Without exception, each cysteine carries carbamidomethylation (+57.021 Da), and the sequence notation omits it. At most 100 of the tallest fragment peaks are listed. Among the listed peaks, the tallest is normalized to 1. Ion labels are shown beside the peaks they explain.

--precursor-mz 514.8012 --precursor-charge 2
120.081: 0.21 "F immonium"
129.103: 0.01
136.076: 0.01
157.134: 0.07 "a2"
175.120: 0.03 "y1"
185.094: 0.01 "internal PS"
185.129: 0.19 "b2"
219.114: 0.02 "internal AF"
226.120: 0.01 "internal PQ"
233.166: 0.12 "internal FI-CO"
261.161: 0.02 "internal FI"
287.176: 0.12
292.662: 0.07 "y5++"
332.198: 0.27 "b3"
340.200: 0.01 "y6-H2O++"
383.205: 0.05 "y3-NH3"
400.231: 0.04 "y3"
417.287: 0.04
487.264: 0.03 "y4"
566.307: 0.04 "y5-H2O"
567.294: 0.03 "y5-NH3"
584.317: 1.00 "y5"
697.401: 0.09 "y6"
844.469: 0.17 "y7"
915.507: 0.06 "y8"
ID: IAFIPSPQR
Confidence in the match: confident, 99%
PTMs: none | Molecular formula: C48H77N13O12 | Precursor error: +6.2 ppm | Bonds covered: 7 of 8 | Protein: Voltage-dependent L-type calcium channel subunit beta-3 (CACNB3, P54284) | Residues: 115-123 | Taxon: Homo sapiens

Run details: This one is from Homo sapiens. Precursor fragmentation: HCD.